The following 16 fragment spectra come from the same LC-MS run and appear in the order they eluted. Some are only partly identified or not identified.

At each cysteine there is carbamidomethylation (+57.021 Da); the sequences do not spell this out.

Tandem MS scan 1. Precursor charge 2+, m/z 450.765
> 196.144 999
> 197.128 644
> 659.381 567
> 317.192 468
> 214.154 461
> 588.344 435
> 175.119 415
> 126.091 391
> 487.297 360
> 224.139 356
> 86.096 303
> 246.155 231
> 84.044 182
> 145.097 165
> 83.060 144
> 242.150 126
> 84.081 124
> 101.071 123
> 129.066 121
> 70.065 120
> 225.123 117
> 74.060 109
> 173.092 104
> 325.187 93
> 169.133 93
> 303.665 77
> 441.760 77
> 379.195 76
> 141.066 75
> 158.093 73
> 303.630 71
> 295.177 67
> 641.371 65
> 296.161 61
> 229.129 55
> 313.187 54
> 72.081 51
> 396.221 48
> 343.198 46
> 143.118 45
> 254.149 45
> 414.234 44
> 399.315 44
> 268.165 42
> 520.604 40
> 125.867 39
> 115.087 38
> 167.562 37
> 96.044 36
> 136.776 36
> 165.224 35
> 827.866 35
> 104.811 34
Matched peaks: no assignments
Putative peptide: no reliable match

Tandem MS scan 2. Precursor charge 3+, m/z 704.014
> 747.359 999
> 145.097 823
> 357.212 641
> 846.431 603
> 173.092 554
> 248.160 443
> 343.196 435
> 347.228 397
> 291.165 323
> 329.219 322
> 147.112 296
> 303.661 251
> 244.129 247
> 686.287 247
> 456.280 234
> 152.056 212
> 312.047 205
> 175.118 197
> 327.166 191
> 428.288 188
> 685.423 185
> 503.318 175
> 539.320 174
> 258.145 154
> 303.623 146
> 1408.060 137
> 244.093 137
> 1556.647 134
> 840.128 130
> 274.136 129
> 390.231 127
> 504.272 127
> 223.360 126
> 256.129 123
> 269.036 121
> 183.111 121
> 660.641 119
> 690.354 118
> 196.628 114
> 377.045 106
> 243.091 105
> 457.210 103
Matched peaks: no assignments
Putative peptide: not identified

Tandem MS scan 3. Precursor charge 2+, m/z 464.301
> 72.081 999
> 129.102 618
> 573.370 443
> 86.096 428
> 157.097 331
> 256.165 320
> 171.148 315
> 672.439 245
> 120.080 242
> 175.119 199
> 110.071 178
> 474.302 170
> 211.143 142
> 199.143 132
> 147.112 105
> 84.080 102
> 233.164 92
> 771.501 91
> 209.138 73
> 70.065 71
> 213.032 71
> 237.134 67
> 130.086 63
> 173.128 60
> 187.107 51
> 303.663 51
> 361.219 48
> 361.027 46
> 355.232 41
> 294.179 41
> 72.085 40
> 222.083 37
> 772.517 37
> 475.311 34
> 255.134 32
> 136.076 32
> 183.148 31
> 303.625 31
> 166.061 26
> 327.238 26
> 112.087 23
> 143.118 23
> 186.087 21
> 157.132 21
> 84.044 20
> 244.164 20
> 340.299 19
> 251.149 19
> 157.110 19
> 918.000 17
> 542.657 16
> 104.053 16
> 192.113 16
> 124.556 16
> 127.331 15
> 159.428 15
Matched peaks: no assignments
Putative peptide: unassigned

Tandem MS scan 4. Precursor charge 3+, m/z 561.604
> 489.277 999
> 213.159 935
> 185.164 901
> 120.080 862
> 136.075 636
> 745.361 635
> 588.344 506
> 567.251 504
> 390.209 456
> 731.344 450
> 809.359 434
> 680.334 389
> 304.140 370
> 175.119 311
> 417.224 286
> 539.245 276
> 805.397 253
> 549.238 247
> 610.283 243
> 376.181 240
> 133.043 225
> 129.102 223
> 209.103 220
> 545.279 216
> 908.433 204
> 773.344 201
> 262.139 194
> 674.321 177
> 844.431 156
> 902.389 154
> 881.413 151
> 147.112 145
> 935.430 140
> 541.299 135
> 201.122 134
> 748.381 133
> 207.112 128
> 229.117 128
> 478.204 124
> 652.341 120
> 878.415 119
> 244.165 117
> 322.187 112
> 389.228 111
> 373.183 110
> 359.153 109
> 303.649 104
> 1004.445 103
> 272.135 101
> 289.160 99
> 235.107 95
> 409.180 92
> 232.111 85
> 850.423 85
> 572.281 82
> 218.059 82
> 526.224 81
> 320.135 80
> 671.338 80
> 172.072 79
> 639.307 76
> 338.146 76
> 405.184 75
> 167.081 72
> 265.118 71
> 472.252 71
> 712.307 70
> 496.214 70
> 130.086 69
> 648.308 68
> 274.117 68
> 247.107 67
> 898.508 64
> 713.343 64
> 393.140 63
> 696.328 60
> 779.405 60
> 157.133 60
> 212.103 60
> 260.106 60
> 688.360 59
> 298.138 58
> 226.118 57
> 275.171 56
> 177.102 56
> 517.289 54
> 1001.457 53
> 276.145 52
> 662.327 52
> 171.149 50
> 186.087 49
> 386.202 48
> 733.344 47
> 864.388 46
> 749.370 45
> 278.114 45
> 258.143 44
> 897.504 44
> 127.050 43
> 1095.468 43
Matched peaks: no assignments
Putative peptide: no peptide assigned

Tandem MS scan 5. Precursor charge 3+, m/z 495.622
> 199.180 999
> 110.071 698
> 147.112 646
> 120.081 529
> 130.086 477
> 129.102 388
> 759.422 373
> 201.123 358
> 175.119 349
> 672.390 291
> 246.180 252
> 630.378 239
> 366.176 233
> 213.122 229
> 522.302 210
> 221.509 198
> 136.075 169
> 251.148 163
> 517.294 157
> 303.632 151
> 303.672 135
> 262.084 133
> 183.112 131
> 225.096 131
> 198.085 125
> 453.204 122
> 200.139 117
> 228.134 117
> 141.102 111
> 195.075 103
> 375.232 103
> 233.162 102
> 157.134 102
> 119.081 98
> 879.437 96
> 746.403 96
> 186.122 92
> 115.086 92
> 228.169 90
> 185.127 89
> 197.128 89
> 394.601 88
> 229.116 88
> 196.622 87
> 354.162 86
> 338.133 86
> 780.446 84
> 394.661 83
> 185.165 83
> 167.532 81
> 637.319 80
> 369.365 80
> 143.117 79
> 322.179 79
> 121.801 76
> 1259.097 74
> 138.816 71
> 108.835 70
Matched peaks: no assignments
Putative peptide: none found

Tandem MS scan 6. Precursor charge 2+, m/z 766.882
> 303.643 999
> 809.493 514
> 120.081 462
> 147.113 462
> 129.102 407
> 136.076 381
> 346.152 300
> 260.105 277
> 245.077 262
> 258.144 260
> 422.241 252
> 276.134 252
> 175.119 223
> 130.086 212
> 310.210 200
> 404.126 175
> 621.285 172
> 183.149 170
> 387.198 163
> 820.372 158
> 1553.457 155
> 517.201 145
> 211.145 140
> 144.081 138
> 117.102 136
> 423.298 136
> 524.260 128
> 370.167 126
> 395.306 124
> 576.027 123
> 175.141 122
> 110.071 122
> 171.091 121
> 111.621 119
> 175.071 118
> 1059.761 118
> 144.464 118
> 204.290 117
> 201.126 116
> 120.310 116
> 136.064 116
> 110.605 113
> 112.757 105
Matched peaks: no assignments
Putative peptide: no reliable match

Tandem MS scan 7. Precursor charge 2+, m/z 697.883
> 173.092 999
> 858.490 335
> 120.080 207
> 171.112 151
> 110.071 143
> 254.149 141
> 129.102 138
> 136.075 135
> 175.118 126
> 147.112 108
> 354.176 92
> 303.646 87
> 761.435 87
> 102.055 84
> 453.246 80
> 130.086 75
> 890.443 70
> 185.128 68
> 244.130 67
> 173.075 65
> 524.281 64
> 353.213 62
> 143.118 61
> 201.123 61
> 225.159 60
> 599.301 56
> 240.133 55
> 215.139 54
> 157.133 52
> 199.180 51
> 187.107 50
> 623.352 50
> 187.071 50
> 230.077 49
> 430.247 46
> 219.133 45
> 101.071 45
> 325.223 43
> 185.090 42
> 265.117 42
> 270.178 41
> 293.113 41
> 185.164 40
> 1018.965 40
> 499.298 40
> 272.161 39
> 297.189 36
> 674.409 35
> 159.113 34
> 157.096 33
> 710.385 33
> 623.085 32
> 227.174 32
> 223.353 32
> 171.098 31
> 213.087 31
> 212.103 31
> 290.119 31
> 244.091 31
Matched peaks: no assignments
Putative peptide: unassigned

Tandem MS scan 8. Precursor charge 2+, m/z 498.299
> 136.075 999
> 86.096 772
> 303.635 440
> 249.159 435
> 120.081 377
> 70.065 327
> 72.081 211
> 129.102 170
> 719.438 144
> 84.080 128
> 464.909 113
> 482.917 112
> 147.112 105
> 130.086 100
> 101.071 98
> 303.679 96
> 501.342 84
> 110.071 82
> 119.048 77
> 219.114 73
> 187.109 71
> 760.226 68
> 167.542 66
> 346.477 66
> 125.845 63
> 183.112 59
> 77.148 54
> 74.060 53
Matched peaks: no assignments
Putative peptide: not identified

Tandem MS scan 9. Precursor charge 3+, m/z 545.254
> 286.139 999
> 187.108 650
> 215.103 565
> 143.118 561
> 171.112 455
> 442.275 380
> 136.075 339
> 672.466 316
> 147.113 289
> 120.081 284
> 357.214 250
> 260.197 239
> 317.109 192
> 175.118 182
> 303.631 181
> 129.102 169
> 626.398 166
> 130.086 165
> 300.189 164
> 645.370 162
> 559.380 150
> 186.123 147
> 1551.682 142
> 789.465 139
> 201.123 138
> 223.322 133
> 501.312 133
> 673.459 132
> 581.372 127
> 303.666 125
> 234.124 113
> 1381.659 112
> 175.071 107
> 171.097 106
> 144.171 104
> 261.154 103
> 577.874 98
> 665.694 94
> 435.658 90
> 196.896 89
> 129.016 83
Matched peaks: no assignments
Putative peptide: unknown

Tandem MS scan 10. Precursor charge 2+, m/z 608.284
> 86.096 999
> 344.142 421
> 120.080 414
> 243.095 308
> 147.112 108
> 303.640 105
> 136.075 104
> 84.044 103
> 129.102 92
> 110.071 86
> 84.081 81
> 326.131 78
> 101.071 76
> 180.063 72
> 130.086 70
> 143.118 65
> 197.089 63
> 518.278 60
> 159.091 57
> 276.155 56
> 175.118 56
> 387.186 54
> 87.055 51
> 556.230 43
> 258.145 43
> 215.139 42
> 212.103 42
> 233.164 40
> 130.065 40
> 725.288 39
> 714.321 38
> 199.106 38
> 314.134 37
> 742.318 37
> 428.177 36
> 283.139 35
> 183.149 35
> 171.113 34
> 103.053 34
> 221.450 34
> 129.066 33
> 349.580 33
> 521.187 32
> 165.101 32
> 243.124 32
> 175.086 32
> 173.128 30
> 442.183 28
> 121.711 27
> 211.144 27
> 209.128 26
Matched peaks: no assignments
Putative peptide: none found

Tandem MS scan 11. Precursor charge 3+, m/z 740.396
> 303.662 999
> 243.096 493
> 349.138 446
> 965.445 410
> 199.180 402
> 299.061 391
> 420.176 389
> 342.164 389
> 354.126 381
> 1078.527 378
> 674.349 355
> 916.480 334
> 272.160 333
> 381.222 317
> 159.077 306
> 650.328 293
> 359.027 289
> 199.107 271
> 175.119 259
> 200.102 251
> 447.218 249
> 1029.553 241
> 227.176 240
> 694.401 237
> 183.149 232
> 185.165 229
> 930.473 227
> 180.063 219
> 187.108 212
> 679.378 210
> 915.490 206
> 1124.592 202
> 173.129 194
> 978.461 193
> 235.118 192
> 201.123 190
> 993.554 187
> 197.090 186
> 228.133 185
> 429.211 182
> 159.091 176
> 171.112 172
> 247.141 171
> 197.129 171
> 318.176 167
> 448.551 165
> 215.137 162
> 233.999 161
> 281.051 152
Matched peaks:
y3 318.176
y4 447.218
y6 674.349
y9 915.490
b6 650.328
b9 965.445
b10 1078.527
y2-NH3 187.108
y4-H2O 429.211
Putative peptide: GHLDNISNNLLIGAINIENGK - 0.90
Matched intensity: 18% | Bond coverage: 7 of 20 | Species: Homo sapiens

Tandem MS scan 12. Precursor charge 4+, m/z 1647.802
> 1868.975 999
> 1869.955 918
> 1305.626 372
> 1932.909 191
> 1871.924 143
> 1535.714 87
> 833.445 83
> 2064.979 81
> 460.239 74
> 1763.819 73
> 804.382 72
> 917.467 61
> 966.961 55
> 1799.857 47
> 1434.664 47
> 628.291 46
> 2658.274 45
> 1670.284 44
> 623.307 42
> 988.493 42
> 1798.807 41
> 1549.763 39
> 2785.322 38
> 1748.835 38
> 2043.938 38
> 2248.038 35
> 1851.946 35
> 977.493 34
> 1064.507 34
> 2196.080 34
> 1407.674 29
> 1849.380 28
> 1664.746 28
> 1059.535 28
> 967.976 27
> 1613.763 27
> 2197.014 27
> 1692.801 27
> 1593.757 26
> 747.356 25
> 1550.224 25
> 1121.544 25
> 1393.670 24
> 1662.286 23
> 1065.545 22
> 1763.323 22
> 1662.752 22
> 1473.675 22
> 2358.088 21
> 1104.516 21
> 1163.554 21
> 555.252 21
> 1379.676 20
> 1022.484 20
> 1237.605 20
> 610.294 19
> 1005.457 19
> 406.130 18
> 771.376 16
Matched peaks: no assignments
Putative peptide: no reliable match

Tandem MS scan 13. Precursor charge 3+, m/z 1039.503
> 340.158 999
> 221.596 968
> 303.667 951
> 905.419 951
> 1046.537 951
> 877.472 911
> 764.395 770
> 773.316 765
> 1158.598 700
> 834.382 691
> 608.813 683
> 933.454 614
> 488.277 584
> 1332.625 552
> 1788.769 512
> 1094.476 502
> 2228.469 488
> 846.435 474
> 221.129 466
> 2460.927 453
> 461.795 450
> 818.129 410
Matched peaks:
y4 488.277
y7 834.382
y8 905.419
y12 1332.625
b7 764.395
b8 877.472
b11^2 608.813
Putative peptide: SHPTILDIPNQLYYEGELQACADVVDR - 0.90
Matched intensity: 35% | Bond coverage: 7 of 26 | Species: Homo sapiens

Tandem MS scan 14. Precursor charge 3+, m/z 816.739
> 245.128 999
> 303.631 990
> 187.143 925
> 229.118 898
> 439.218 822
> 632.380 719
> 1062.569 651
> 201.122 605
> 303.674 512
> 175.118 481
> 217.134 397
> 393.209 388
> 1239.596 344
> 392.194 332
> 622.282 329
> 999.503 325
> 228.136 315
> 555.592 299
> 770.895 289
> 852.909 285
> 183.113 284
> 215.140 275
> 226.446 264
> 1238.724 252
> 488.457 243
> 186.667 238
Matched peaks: no assignments
Putative peptide: unknown

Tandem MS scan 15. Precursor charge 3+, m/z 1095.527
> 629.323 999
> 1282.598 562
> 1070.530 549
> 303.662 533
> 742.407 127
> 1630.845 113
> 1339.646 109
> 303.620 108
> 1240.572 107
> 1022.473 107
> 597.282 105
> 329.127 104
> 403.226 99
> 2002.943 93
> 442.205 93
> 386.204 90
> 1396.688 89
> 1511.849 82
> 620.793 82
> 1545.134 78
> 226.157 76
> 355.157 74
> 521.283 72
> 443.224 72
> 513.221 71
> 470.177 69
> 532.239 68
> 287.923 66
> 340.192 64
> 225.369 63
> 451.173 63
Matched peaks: no assignments
Putative peptide: no peptide assigned

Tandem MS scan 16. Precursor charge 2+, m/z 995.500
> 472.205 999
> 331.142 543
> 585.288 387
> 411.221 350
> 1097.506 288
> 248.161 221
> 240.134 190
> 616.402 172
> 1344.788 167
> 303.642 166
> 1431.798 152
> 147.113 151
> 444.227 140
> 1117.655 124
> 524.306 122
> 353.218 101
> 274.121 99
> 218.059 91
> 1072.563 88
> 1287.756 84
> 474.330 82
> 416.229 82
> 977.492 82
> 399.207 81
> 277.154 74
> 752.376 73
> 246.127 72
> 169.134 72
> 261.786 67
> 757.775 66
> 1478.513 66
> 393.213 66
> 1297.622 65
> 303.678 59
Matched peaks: no assignments
Putative peptide: unidentified

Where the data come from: Species listed for the study: Caenorhabditis elegans and Homo sapiens. The study examines how metazoan cells clear proteins made by stop codon readthrough into the 3′UTR, involving the BAG6 chaperone complex and the ribosome collision sensor GCN1. Proteomics covers affinity pull-downs (GFP-Trap interactome and mRNA pull-down of a YFP reporter) from C. elegans and samples from human HEK293 cells. The sample was digested using trypsin. Spectra from Q Exactive HF, fragmentation method HCD.